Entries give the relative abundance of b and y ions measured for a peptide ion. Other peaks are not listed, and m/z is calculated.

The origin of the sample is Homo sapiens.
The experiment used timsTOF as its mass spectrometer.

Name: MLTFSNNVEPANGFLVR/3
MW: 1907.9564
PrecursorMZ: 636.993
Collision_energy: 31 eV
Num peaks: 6
245.13 80 b2+
346.18 60 b3+
493.25 63 b4+
708.87 100 y13++
782.40 74 y14++
1002.54 51 y9+

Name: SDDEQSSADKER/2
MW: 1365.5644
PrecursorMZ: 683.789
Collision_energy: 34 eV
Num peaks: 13
432.26 62 y3+
447.14 99 b4+
547.28 40 y4+
575.19 51 b5+
618.32 70 y5+
662.23 62 b6+
705.35 77 y6+
792.38 100 y7+
920.44 53 y8+
935.32 69 b9+
1049.49 72 y9+
1063.42 93 b10+
1164.51 72 y10+

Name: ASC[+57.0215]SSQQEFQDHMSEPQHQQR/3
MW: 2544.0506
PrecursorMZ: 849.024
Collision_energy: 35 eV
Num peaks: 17
406.14 75 b4+
505.24 76 y8++
568.30 47 y4+
621.23 80 b6+
703.28 51 b12++
749.29 73 b7+
760.84 52 y12++
793.41 47 y6+
834.37 100 y13++
878.33 74 b8+
898.89 53 y14++
962.92 44 y15++
1009.48 12 y8+
1026.95 57 y16++
1070.47 55 y17++
1113.98 57 y18++
1194.00 79 y19++

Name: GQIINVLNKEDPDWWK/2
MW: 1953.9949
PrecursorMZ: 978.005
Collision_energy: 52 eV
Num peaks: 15
299.17 24 b3+
333.19 100 y2+
412.26 49 b4+
519.27 65 y3+
625.37 61 b6+
731.35 28 y5+
738.45 55 b7+
846.38 31 y6+
852.49 15 b8+
975.42 20 y7+
1103.52 41 y8+
1109.63 30 b10+
1217.56 6 y9+
1330.64 24 y10+
1429.71 39 y11+

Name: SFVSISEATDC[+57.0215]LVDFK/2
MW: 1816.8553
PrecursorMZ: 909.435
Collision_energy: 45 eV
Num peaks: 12
235.11 100 b2+
421.21 58 b4+
534.29 64 b5+
621.32 46 b6+
621.36 66 y5+
896.42 43 y7+
997.47 72 y8+
1068.50 10 y9+
1197.51 44 b11+
1197.55 73 y10+
1284.58 41 y11+
1484.69 27 y13+

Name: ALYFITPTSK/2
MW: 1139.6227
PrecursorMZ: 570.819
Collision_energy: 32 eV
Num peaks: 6
335.19 100 y3+
432.25 83 y4+
533.29 99 y5+
646.38 64 y6+
793.45 99 y7+
956.51 61 y8+

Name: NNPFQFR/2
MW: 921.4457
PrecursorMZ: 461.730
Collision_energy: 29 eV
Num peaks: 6
322.19 42 y2+
326.15 18 b3+
450.25 18 y3+
597.31 13 y4+
694.37 100 y5+
808.41 16 y6+